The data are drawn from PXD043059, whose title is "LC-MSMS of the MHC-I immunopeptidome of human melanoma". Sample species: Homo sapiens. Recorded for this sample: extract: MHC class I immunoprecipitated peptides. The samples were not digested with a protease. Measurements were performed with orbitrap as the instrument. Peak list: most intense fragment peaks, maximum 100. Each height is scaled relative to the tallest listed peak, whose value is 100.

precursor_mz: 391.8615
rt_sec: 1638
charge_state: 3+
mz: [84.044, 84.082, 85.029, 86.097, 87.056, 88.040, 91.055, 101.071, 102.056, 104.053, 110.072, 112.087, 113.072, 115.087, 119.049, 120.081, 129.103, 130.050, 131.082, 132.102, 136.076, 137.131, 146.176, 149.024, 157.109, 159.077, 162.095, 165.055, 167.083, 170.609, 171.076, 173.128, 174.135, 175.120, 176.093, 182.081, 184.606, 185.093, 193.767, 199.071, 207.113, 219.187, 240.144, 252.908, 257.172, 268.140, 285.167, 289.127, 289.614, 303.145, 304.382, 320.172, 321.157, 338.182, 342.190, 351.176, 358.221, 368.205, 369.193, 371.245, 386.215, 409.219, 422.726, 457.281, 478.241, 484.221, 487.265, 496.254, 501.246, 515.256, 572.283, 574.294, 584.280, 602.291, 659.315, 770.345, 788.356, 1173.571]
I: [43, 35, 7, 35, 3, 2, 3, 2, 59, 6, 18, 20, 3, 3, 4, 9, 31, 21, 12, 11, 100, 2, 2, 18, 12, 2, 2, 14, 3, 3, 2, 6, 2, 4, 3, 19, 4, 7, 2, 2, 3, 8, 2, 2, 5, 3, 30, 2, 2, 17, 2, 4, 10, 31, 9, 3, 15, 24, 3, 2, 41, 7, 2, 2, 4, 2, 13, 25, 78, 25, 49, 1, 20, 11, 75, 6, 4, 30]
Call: RQTESAYRY
Match probability: 0.99
Precursor mass error: +4.5 ppm
Bonds covered: 7 of 8
Source protein: Chromodomain Y-like protein (CDYL, Q9Y232)
Position in protein: 333-341
Observed mass: 1172.563 Da
Residues the ladder does not order: R1-Q2
Peak assignments: Imm-E-H2O 84.044, Imm-Q 101.071, Imm-E 102.056, Imm-R-NH3 112.087, int(SA-CO) 131.082, Imm-Y 136.076, int(SA) 159.077, y1 182.081, b3-H2O++ 184.606, a2 257.172, b2-NH3 268.140, b2 285.167, y2-H2O 320.172, y2-NH3 321.157, y2 338.182, a3 358.221, b3-H2O 368.205, b3-NH3 369.193, b3 386.215, int(SAYR) 478.241, y3-NH3 484.221, a4 487.265, y3 501.246, b4 515.256, y4 572.283, a5 574.294, b5-H2O 584.280, b5 602.291, y5 659.315, y6-H2O 770.345, y6 788.356, precursor 1173.571